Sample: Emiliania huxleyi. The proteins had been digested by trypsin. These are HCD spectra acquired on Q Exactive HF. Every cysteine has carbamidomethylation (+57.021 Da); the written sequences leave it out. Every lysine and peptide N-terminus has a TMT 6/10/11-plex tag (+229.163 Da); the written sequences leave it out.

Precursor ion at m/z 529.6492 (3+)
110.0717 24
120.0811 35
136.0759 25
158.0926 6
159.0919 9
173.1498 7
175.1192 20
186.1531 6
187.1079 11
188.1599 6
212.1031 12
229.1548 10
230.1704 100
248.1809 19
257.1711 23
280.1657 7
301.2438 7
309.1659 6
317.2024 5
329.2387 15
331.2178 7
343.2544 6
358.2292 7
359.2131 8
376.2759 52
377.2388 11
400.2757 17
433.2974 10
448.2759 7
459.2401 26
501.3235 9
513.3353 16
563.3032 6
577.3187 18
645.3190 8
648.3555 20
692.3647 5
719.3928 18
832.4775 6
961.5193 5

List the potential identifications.
FAEAALELHK
Confidence in the match: confident, 99%
Other possibilities: none

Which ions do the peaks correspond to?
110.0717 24 Imm-H
120.0811 35 Imm-F
136.0759 25 unassigned
158.0926 6 unassigned
159.0919 9 unassigned
173.1498 7 unassigned
175.1192 20 unassigned
186.1531 6 unassigned
187.1079 11 unassigned
188.1599 6 unassigned
212.1031 12 unassigned
229.1548 10 unassigned
230.1704 100 cleaved tag
248.1809 19 unassigned
257.1711 23 y_2²⁺
280.1657 7 unassigned
301.2438 7 unassigned
309.1659 6 unassigned
317.2024 5 unassigned
329.2387 15 unassigned
331.2178 7 unassigned
343.2544 6 unassigned
358.2292 7 unassigned
359.2131 8 unassigned
376.2759 52 y_1
377.2388 11 b_1
400.2757 17 unassigned
433.2974 10 unassigned
448.2759 7 b_2
459.2401 26 unassigned
501.3235 9 unassigned
513.3353 16 y_2
563.3032 6 unassigned
577.3187 18 b_3
645.3190 8 unassigned
648.3555 20 b_4
692.3647 5 unassigned
719.3928 18 b_5
832.4775 6 b_6
961.5193 5 b_7

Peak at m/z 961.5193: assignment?
m/z 961.5193 is due to b_7, that is, the first 7 residues (FAEAALE), charge 1+.